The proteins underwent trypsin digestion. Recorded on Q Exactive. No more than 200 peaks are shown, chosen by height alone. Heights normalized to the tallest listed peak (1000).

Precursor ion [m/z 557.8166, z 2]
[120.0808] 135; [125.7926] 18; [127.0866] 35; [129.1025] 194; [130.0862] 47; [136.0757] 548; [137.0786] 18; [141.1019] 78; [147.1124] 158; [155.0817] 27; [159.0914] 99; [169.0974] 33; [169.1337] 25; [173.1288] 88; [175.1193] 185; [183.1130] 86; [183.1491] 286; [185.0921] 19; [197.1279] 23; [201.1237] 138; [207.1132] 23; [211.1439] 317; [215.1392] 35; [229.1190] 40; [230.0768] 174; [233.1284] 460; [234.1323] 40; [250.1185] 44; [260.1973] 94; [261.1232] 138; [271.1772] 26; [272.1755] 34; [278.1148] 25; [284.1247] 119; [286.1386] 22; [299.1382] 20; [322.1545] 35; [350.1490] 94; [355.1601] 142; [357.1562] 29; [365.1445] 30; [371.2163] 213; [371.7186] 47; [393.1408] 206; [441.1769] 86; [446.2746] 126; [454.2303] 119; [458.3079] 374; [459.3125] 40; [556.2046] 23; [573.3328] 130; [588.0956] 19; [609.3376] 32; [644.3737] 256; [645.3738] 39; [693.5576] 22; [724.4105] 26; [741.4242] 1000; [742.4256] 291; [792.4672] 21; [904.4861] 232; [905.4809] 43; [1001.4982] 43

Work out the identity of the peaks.
136.08 [Y immonium], 137.08 [Y immonium isotope], 141.10 [int. PA-CO], 169.10 [int. PA], 175.12 [y1], 183.15 [a2], 211.14 [b2], 233.13 [int. PY-CO], 234.13 [int. PY-CO isotope], 261.12 [int. PY], 271.18 [y2-NH3], 284.12 [int. PAD], 286.14 [int. DAV], 355.16 [int. PADA], 371.22 [y7²⁺], 371.72 [y7²⁺ isotope], 454.23 [int. PADAV], 458.31 [y4], 459.31 [y4 isotope], 573.33 [y5], 644.37 [y6], 645.37 [y6 isotope], 741.42 [y7], 742.43 [y7 isotope], 904.49 [y8]

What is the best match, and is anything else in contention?
LPYPADAVIR [near certain, 99%]

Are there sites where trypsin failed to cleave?
No missed sites.

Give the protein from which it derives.
VWFA domain-containing protein (TDE_2694, Q73J82), residues 177 to 186.

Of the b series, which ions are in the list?
b2.

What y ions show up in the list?
y1, y4, y5, y6, y7 and y8.